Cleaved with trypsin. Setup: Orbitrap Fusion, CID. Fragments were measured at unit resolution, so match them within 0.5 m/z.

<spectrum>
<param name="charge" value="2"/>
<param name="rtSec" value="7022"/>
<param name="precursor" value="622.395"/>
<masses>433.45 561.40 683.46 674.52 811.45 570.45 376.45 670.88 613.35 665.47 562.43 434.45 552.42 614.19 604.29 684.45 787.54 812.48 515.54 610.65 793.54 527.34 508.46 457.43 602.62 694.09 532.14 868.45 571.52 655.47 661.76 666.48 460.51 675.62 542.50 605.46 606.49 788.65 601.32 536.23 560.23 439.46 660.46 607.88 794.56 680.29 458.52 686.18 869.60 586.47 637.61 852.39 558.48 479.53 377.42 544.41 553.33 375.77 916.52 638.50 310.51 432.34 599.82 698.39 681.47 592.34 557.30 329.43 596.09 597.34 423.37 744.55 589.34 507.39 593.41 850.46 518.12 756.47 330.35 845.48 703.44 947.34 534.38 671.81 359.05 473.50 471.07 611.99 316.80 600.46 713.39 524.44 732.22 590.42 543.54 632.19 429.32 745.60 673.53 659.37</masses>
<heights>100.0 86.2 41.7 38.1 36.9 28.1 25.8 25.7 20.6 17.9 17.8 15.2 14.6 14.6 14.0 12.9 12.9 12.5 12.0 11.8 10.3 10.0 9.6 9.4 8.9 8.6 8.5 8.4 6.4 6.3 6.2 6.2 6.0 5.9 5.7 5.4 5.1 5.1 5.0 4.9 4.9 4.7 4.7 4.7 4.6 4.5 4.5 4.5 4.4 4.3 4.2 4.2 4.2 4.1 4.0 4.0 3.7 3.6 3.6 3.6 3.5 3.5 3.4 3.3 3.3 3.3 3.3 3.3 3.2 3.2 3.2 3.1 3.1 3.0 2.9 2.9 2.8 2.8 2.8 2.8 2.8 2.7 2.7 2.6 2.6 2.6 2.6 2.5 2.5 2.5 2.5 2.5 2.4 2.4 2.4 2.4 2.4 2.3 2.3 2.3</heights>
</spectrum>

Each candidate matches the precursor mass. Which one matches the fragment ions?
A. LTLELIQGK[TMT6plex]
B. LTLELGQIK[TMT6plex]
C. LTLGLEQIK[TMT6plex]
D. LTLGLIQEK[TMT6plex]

Select A (LTLELIQGK[TMT6plex]). Matched b and y ions by option: 13 for A, 9 for B, 5 for C and 5 for D.

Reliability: near certain
Fragment assignments: 376.45 -> y1, 377.42 -> y1 isotope, 433.45 -> y2, 434.45 -> y2 isotope, 457.43 -> b4, 515.54 -> y7²⁺, 552.42 -> b5-H2O, 553.33 -> b5-H2O isotope, 561.40 -> y3, 562.43 -> y3 isotope, 570.45 -> b5, 571.52 -> b5 isotope, 613.35 -> p-H2O²⁺, 665.47 -> b6-H2O, 666.48 -> b6-H2O isotope, 674.52 -> y4, 675.62 -> y4 isotope, 683.46 -> b6, 684.45 -> b6 isotope, 787.54 -> y5, 788.65 -> y5 isotope, 793.54 -> b7-H2O, 811.45 -> b7, 812.48 -> b7 isotope, 868.45 -> b8, 869.60 -> b8 isotope